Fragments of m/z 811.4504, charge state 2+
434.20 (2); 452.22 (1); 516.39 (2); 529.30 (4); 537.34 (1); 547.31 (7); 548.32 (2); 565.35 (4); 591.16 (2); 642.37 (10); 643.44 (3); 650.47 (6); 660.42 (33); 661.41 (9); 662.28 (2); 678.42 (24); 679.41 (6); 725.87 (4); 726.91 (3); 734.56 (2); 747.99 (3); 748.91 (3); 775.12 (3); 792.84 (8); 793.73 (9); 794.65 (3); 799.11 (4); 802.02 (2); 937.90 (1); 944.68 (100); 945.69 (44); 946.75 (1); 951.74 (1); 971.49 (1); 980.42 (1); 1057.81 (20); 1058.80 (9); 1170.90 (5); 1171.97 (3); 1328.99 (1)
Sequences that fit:
* GSGSYLIPLQQALFK (confidence 90%)
PTMs: none; Formula: C76H120N18O21; Theoretical neutral mass: 1620.8875 Da; Precursor mass error: -0.8 ppm; Cleavages seen: 4 of 14; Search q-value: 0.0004; Measured neutral mass: 1620.886 Da; Order not fixed by the main ion series: G1-Y5, P8-L9, Q10-K15
Identified fragments:
434.20 (2) ?; 452.22 (1) ?; 516.39 (2) ?; 529.30 (4) y9++; 537.34 (1) ?; 547.31 (7) b6-H2O+; 548.32 (2) b6-H2O+ M+1; 565.35 (4) b6+; 591.16 (2) ?; 642.37 (10) ?; 643.44 (3) ?; 650.47 (6) a7+; 660.42 (33) b7-H2O+; 661.41 (9) b7-H2O+ M+1; 662.28 (2) ?; 678.42 (24) b7+; 679.41 (6) b7+ M+1; 725.87 (4) ?; 726.91 (3) ?; 734.56 (2) y6+; 747.99 (3) ?; 748.91 (3) ?; 775.12 (3) ?; 792.84 (8) ?; 793.73 (9) ?; 794.65 (3) ?; 799.11 (4) ?; 802.02 (2) ?; 937.90 (1) ?; 944.68 (100) y8+; 945.69 (44) y8+ M+1; 946.75 (1) ?; 951.74 (1) ?; 971.49 (1) ?; 980.42 (1) ?; 1057.81 (20) y9+; 1058.80 (9) y9+ M+1; 1170.90 (5) y10+; 1171.97 (3) y10+ M+1; 1328.99 (1) ?

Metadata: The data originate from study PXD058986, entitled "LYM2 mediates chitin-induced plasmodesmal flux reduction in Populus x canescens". The sample analysed here came from Populus tremula x Populus alba. Conditions of this sample: strain: INRA 717-1B4; material: leaf; extract: chitin bead affinity pull-down, SDS-PAGE gel slice in-gel tryptic digest. Digested with trypsin. MS/MS acquired on LTQ Orbitrap Velos. MS2 resolution: low (0.5 m/z tolerance).